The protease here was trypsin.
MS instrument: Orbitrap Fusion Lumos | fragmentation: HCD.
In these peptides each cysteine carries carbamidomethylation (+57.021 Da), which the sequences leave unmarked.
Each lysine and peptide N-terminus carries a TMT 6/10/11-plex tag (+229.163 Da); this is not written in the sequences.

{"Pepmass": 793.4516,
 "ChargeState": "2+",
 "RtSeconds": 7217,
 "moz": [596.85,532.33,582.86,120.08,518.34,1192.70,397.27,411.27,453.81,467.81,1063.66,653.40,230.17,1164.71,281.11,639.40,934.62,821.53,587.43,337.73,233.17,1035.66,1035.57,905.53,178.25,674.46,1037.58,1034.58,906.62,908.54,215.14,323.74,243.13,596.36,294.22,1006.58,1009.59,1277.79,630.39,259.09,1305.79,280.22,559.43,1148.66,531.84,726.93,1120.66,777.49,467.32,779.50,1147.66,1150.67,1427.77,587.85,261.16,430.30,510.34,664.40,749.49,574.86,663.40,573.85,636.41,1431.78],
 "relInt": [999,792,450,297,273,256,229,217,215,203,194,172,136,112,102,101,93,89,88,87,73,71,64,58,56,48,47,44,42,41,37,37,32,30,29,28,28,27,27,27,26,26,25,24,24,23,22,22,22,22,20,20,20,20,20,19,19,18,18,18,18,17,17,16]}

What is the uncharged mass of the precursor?
1584.889 Da, from (m/z − 1.00728) × 2.

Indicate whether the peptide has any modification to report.
No, none to report.

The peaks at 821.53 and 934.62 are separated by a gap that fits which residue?
The gap comes to 113.09. The residue that fits is leucine or isoleucine (L/I), residue mass 113.08.

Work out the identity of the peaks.
120.08 → immonium F
215.14 → int(LE-CO)
230.17 → tag ion
233.17 → int(FL-CO)
243.13 → int(LE)
259.09 → int(EE)
261.16 → int(FL)
281.11 → y2
467.81 → b4^2+
532.33 → b5^2+
559.43 → a1
587.43 → b1
587.85 → b6-H2O^2+
596.85 → b6^2+
653.40 → b7^2+
674.46 → b2
726.93 → b8^2+
821.53 → b3
906.62 → a4
934.62 → b4
1035.66 → a5
1063.66 → b5
1164.71 → a6
1192.70 → b6
1277.79 → a7
1305.79 → b7

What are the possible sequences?
KSFLEELFD
ID confidence: very high

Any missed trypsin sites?
Missed sites: 1, after K1.

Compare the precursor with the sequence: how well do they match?
Theoretical m/z 793.4475; mass error +5.1 ppm.

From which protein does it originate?
Transcription factor zinc-finger domain-containing protein (Dhaf_1364, B8G2A2), residues 97 to 105.

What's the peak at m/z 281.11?
The identity of the m/z 281.11 peak is y2: the last 2 residues (FD), charge 1+.